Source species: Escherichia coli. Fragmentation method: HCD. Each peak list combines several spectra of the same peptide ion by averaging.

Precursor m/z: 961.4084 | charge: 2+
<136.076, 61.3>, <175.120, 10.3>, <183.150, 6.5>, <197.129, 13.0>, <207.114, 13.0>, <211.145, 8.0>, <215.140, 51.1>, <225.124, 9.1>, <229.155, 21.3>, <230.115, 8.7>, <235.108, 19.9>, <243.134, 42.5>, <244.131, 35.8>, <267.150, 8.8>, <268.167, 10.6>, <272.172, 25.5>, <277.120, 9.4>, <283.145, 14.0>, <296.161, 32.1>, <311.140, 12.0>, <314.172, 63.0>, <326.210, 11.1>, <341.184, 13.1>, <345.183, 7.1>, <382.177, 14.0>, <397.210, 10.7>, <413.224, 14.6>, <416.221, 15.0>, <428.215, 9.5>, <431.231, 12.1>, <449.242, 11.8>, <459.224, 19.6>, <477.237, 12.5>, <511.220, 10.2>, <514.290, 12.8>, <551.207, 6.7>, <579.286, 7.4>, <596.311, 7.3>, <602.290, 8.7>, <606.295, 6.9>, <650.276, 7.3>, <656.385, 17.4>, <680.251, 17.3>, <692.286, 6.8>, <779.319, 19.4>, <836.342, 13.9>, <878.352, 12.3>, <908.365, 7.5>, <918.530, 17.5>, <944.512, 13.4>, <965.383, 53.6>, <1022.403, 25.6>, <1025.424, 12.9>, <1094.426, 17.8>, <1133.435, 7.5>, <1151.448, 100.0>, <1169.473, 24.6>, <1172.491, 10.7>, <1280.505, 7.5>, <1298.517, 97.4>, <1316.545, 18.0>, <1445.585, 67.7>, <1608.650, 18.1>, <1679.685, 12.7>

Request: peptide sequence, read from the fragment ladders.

Precursor m/z 961.4084, charge 2+, neutral mass 1920.802 Da.

With water plus a proton (19.018) as the starting point, the y ladder from the C-terminus reads:
y1 175.120: +156.102 = R
y2 272.172: +97.052 = P
y3 680.251: +408.079 = C(+305.07)
y4 779.319: +99.068 = V
y5 908.365: +129.046 = E
y6 965.383: +57.018 = G
y7 1094.426: +129.043 = E
y8 1151.448: +57.022 = G
y9 1298.517: +147.069 = F
y10 1445.585: +147.068 = F
y11 1608.650: +163.065 = Y
y12 1679.685: +71.035 = A
MH+ minus the last y ion: 242.12 = possibly E + L/I, or K + N (order not shown)

b ladder, starting at 1.007 for a proton, read from the N-terminus:
b2 243.134: +242.127 = possibly E + L/I, or K + N (order not shown)
b3 314.172: +71.038 = A
b4 477.237: +163.065 = Y

What the steps support is [242.127 Da]AYFFGEGEVC[Glutathione]PR; they leave the rest open.

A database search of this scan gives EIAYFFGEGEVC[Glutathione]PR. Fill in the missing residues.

EI accounts for the 242.127 gap (calc. 242.127).
The peptide's calculated mass is 1920.802 Da.

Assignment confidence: 0.99
Peaks accounted for:
175.120 → y1
272.172 → y2
680.251 → y3
779.319 → y4
908.365 → y5
965.383 → y6
1094.426 → y7
1151.448 → y8
1298.517 → y9
1445.585 → y10
1608.650 → y11
1679.685 → y12
243.134 → b2
314.172 → b3
477.237 → b4
1133.435 → y8-H2O
1280.505 → y9-H2O
225.124 → b2-H2O
296.161 → b3-H2O
459.224 → b4-H2O
606.295 → b5-H2O
215.140 → a2
449.242 → a4
207.114 → int. AY-CO
235.108 → int. AY
283.145 → int. YF-CO
311.140 → int. YF
382.177 → int. AYF
136.076 → imm. Y